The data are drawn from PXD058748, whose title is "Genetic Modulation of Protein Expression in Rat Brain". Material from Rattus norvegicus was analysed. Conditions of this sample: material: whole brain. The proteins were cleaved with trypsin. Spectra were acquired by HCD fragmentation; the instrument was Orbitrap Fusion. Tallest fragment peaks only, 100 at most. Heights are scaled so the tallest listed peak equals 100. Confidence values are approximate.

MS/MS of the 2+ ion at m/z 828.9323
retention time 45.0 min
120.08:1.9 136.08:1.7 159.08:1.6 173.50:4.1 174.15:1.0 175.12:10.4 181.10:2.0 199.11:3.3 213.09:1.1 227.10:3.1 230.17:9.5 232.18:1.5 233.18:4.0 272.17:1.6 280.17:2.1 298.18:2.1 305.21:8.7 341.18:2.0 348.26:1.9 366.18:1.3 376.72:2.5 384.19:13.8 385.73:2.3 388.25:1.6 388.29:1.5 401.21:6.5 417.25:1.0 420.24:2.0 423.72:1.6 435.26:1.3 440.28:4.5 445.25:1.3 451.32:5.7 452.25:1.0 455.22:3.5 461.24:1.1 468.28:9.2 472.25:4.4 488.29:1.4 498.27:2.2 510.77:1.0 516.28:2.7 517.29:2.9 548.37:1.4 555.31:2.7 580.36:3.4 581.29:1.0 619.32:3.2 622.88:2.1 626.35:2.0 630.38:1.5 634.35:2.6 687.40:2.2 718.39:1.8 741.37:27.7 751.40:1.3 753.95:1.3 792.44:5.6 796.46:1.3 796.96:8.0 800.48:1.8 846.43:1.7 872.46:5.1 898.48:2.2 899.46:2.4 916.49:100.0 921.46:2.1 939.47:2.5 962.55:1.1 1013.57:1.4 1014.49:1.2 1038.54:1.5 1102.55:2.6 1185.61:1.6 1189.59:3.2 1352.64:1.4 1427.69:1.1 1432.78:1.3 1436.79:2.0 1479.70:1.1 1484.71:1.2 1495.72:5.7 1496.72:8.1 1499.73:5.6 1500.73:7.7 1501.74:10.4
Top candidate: [TMTpro]-YSADPTVFAPER
ID confidence: 99%
PTMs: a TMTpro tag on the N-terminus
Formula: C69[13C]7H114N16[15N]2O23
Calculated mass: 1655.8480 Da
Bonds covered: 9 of 11
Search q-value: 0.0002
Protein's organism: Rattus norvegicus
Order taken from the database: P5-T6, P10-E11
Annotated peaks: immonium F at 120.08, immonium Y at 136.08, SA internal at 159.08, y1 at 175.12, PT-H2O internal at 181.10, PT internal at 199.11, DP internal at 213.09, PE internal at 227.10, PTV-H2O internal at 280.17, PTV internal at 298.18, whole tag at 305.21, y3-NH3 at 384.19, y3 at 401.21, a1 at 440.28, PTVF internal at 445.25, y4-NH3 at 455.22, b1 at 468.28, y4 at 472.25, PTVFA internal at 516.28, b2 at 555.31, y5 at 619.32, b3 at 626.35, y6 at 718.39, b4 at 741.37, y8-H2O at 898.48, y8-NH3 at 899.46, y8 at 916.49, b6-H2O at 921.46, b6 at 939.47, y9-NH3 at 1014.49, b7 at 1038.54, y10 at 1102.55, b8 at 1185.61, y11 at 1189.59